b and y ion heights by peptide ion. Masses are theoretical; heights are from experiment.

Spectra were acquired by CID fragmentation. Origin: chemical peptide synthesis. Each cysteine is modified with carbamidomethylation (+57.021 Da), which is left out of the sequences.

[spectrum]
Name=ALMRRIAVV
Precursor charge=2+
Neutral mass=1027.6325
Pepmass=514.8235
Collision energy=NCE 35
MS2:
185.128; 62 b2
217.155; 125 y2
288.192; 125 y3
314.689; 250 b5²⁺
357.243; 62 y6²⁺
371.231; 62 b6²⁺
406.750; 438 b7²⁺
422.763; 125 y7²⁺
456.284; 1000 b8²⁺
472.270; 62 b4
479.305; 62 y8²⁺
557.377; 188 y5

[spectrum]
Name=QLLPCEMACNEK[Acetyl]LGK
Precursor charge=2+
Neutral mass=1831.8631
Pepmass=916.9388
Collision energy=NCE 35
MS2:
317.218; 30 y3
355.234; 110 b3
487.324; 30 y4
616.366; 40 y5
691.299; 20 y11²⁺
730.409; 80 y6
739.825; 1000 y12²⁺
741.360; 160 b6
796.367; 250 y13²⁺
815.375; 60 b13²⁺
843.886; 30 b14²⁺
852.910; 20 y14²⁺
872.400; 60 b7
890.440; 90 y7
943.438; 20 b8
961.477; 100 y8
1092.518; 70 y9
1103.468; 10 b9
1221.560; 30 y10
1478.644; 270 y12
1516.659; 20 b12
1591.728; 10 y13
1629.743; 30 b13

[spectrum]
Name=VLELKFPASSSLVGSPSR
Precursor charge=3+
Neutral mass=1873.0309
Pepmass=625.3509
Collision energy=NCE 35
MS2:
213.160; 20 b2
342.202; 20 b3
358.208; 10 y7²⁺
359.204; 90 y3
446.236; 250 y4
455.286; 30 b4
488.757; 20 y10²⁺
493.289; 20 b9²⁺
503.257; 1000 y5
524.275; 30 y11²⁺
536.805; 20 b10²⁺
572.801; 10 y12²⁺
580.322; 120 b11²⁺
583.381; 50 b5
602.326; 500 y6
636.864; 250 b12²⁺
646.336; 10 y13²⁺
686.398; 600 b13²⁺
710.383; 10 y14²⁺
714.909; 160 b14²⁺
715.410; 230 y7
730.450; 90 b6
758.424; 80 b15²⁺
802.442; 10 y8
806.951; 10 b16²⁺
831.446; 90 y16²⁺
887.989; 10 y17²⁺
889.474; 30 y9
898.540; 20 b8
1144.596; 10 y12
1159.636; 30 b11
1272.720; 20 b12

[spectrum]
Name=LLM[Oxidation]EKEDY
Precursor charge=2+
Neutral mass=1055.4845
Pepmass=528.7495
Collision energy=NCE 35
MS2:
182.081; 90 y1
227.175; 240 b2
297.108; 70 y2
374.211; 80 b3
415.665; 240 y6²⁺
426.151; 10 y3
438.213; 190 b7²⁺
472.207; 200 y7²⁺
503.253; 40 b4
554.246; 60 y4
631.348; 30 b5
683.288; 280 y5
760.391; 90 b6
830.324; 1000 y6
875.418; 270 b7
943.408; 60 y7

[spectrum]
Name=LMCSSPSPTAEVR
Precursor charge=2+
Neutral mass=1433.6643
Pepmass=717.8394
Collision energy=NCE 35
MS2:
245.132; 10 b2
274.187; 30 y2
403.230; 30 y3
405.162; 80 b3
474.267; 30 y4
492.194; 30 b4
579.227; 160 b5
595.777; 320 y11²⁺
661.297; 40 y12²⁺
672.367; 100 y6
676.279; 10 b6
759.400; 40 y7
763.311; 30 b7
856.452; 1000 y8
943.484; 170 y9
1030.516; 180 y10
1032.449; 30 b10
1161.491; 30 b11
1190.547; 80 y11
1260.560; 30 b12

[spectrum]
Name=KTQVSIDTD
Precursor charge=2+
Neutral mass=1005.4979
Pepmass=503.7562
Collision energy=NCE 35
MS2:
235.092; 200 y2
350.119; 400 y3
358.208; 100 b3
437.237; 900 b8²⁺
457.277; 800 b4
463.203; 100 y4
544.309; 200 b5
550.235; 700 y5
649.304; 200 y6
657.393; 1000 b6
772.420; 400 b7
873.468; 400 b8

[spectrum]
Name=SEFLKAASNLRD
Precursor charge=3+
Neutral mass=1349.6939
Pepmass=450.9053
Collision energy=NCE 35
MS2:
134.045; 10 y1
217.082; 200 b2
290.146; 10 y2
303.168; 20 b5²⁺
338.175; 10 y6²⁺
364.150; 40 b3
373.693; 20 y7²⁺
403.230; 20 y3
437.741; 70 y8²⁺
477.234; 10 b4
494.283; 190 y9²⁺
517.273; 20 y4
567.817; 1000 y10²⁺
604.305; 30 y5
605.329; 10 b5
609.336; 150 b11²⁺
632.338; 30 y11²⁺
676.366; 10 b6
746.379; 20 y7
747.404; 10 b7

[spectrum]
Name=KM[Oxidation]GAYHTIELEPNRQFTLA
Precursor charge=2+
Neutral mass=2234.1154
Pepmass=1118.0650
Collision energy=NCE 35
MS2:
918.450; 143 b8
946.510; 1000 y8
966.475; 214 b16²⁺
980.500; 214 y17²⁺
1016.999; 214 b17²⁺
1047.493; 143 b9
1054.017; 500 y18²⁺
1073.541; 571 b18²⁺
1075.553; 286 y9
1160.577; 71 b10
1188.637; 357 y10
1289.620; 357 b11
1317.680; 357 y11
1430.764; 143 y12
1531.812; 214 y13
1668.870; 143 y14

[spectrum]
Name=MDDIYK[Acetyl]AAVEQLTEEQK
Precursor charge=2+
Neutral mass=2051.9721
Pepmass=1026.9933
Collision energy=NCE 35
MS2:
362.102; 40 b3
404.214; 100 y3
475.186; 40 b4
525.252; 20 b9²⁺
533.257; 130 y4
552.283; 50 y9²⁺
587.801; 30 y10²⁺
589.774; 20 b10²⁺
623.320; 20 y11²⁺
634.304; 310 y5
638.249; 100 b5
653.803; 30 b11²⁺
708.372; 30 y12²⁺
710.345; 40 b12²⁺
747.388; 130 y6
760.869; 50 b13²⁺
789.904; 120 y13²⁺
808.355; 230 b6
825.390; 30 b14²⁺
846.446; 30 y14²⁺
875.447; 280 y7
879.392; 350 b7
889.911; 40 b15²⁺
903.960; 30 y15²⁺
950.429; 260 b8
953.941; 70 b16²⁺
961.473; 40 y16²⁺
1004.490; 1000 y8
1049.497; 250 b9
1103.558; 620 y9
1174.595; 660 y10
1178.540; 210 b10
1245.632; 730 y11
1306.598; 70 b11
1415.738; 310 y12
1419.682; 330 b12
1520.730; 220 b13
1578.801; 130 y13
1649.773; 140 b14
1691.885; 40 y14
1778.815; 90 b15
1906.874; 80 b16

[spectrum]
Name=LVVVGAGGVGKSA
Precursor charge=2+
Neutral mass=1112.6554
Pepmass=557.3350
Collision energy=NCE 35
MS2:
177.087; 190 y2
213.160; 320 b2
305.182; 90 y3
312.228; 400 b3
362.203; 230 y4
401.725; 20 y10²⁺
411.297; 300 b4
451.259; 270 y11²⁺
461.272; 70 y5
468.318; 170 b5
469.295; 270 b11²⁺
500.793; 30 y12²⁺
512.811; 790 b12²⁺
518.293; 150 y6
539.355; 450 b6
575.315; 310 y7
596.377; 130 b7
646.352; 160 y8
653.398; 100 b8
703.373; 760 y9
752.466; 420 b9
802.442; 460 y10
809.488; 210 b10
901.510; 600 y11
937.583; 1000 b11
1000.579; 10 y12
1024.615; 50 b12

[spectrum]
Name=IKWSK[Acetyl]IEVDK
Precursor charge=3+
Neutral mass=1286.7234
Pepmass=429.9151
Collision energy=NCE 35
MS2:
147.113; 50 y1
214.636; 30 b3²⁺
242.186; 130 b2
245.629; 20 y4²⁺
258.152; 20 b4²⁺
262.140; 70 y2
302.171; 190 y5²⁺
343.205; 480 b5²⁺
361.208; 380 y3
387.224; 140 y6²⁺
399.747; 180 b6²⁺
464.269; 120 b7²⁺
490.251; 810 y4
513.803; 10 b8²⁺
515.298; 190 b4
523.779; 720 y8²⁺
571.316; 70 b9²⁺
587.827; 1000 y9²⁺
603.335; 650 y5
685.403; 380 b5
773.440; 20 y6
798.487; 70 b6
927.530; 10 b7

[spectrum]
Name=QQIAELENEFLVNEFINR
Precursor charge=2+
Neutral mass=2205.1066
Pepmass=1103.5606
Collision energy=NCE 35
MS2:
370.208; 20 b3
402.246; 50 y3
441.246; 10 b4
549.314; 200 y4
570.288; 30 b5
640.835; 10 y10²⁺
678.357; 140 y5
683.372; 50 b6
762.378; 10 y12²⁺
792.400; 1000 y6
812.415; 80 b7
818.920; 20 y13²⁺
883.441; 60 y14²⁺
891.468; 480 y7
918.960; 50 y15²⁺
926.458; 30 b8
975.502; 20 y16²⁺
1004.552; 380 y8
1039.531; 210 y17²⁺
1055.500; 100 b9
1151.621; 370 y9
1202.569; 90 b10
1280.663; 140 y10
1315.653; 120 b11
1394.706; 340 y11
1414.721; 250 b12
1523.749; 280 y12
1528.764; 40 b13
1636.833; 170 y13
1657.807; 50 b14
1765.875; 60 y14
1804.875; 30 b15
1836.913; 60 y15
1917.959; 40 b16
1949.997; 40 y16

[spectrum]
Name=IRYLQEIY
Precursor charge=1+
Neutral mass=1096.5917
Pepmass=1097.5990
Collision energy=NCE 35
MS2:
433.256; 30 b3
546.340; 40 b4
674.398; 130 b5
803.441; 1000 b6
916.525; 420 b7
984.515; 40 y7

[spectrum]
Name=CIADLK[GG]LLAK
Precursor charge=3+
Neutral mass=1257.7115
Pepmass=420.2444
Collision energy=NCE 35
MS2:
147.113; 160 y1
218.150; 590 y2
222.663; 20 y4²⁺
274.122; 220 b2
331.234; 460 y3
343.732; 380 y5²⁺
345.159; 90 b3
400.274; 1000 y6²⁺
408.208; 460 b6²⁺
444.318; 870 y4
457.787; 80 y7²⁺
460.186; 480 b4
464.750; 120 b7²⁺
493.306; 500 y8²⁺
521.292; 170 b8²⁺
549.848; 40 y9²⁺
556.810; 230 b9²⁺
573.270; 810 b5
686.456; 70 y5
799.540; 10 y6
815.408; 40 b6
928.492; 50 b7